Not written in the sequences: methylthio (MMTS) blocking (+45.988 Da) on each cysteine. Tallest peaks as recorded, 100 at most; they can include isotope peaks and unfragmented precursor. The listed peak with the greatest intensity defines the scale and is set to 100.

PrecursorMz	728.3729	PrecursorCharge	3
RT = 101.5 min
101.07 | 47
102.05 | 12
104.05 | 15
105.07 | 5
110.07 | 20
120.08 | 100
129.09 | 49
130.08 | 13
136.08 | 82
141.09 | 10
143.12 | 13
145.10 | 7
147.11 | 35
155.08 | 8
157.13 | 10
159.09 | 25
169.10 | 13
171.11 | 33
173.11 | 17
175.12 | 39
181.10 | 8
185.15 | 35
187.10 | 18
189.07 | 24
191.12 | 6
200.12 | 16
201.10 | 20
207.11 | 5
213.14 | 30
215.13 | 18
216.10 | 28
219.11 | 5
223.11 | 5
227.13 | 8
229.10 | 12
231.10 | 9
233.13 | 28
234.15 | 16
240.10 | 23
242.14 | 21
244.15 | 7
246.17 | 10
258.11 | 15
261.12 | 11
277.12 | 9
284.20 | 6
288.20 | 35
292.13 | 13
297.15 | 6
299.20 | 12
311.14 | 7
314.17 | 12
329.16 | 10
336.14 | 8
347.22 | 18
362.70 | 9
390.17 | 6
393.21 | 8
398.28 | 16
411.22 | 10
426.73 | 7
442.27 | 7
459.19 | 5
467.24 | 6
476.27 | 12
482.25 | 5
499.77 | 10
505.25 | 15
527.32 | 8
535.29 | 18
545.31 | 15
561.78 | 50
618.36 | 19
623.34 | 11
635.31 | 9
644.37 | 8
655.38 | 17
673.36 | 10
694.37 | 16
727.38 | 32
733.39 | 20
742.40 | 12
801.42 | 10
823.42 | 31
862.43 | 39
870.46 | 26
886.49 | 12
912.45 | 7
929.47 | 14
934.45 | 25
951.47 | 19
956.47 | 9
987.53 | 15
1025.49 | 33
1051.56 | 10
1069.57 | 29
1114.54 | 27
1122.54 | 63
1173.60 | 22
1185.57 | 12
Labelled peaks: y1 = 147.11 | y2 = 234.15 | y3 = 347.22 | y4 = 476.27 | y5 = 623.34 | y6 = 694.37 | y7 = 823.42 | y8 = 951.47 | y9 = 1114.54 | y10 = 1185.57 | b4 = 398.28 | b5 = 527.32 | b6 = 655.38 | b7 = 742.40 | b8 = 870.46 | b9++ = 499.77 | b10 = 1069.57 | b10++ = 535.29 | y1-NH3 = 130.08 | y8-NH3 = 934.45 | y8-H2O++ = 467.24 | b7-H2O++ = 362.70 | b8-H2O++ = 426.73 | b10-H2O = 1051.56 | Imm-Q = 101.07 | Imm-F = 120.08 | Imm-Y = 136.08
Hits:
1. KGIVEQSQQAYQEAFEISK [99%]
Mods: none
Theoretical neutral mass: 2182.0906 Da
Share of listed intensity explained: 35%
Backbone bonds with an ion: 15 of 18
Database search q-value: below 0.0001
Protein: 14-3-3 protein zeta (YWHAZ, Q5ZKC9)
Protein's organism: Gallus gallus
Neutral mass: 2182.097 Da

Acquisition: The analysed material came from Gallus gallus. Recorded for this sample: strain: specific-pathogen-free White Leghorn; material: spleen; time: 4 days post-infection. Digestion enzyme: trypsin. The peptides were measured on Q Exactive.